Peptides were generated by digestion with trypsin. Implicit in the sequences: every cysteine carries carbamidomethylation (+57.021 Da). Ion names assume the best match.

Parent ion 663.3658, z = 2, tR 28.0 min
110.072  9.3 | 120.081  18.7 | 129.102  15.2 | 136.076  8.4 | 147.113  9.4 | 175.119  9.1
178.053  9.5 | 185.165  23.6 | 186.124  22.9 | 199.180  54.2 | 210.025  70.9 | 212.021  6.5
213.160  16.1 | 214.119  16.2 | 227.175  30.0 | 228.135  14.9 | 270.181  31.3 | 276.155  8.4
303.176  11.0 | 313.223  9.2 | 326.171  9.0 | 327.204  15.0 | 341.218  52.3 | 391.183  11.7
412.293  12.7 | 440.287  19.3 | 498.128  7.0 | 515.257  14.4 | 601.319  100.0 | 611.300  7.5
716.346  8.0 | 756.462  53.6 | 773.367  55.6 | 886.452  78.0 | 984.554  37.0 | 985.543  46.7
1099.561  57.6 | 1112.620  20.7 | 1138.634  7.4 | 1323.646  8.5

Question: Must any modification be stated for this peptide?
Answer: None to report.

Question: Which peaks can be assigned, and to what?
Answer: y5+ (601.32), y8+ (886.45), y10+ (1099.56), y7+ (773.37), a2+ (199.18), b3+ (341.22), int. VIG (270.18), b2+ (227.18), int. VI-CO (185.17), int. NV-CO (186.12), b4+ (440.29), int. NV (214.12), int. VI (213.16), y1-H2O+ (129.10), int. INV (327.20), int. IN (228.14), a4+ (412.29), y3+ (391.18), y1+ (147.11), a3+ (313.22), int. DPI (326.17), y2+ (276.16), y6+ (716.35)

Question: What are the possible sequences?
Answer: IINVIGDPIDEK
Conf.: 90%
Competing matches: n/a

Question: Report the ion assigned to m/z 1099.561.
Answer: The peak at m/z 1099.561 comes from y10+, that is, the last 10 residues (NVIGDPIDEK), charge 1+.

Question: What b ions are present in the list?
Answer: b2, b3 and b4.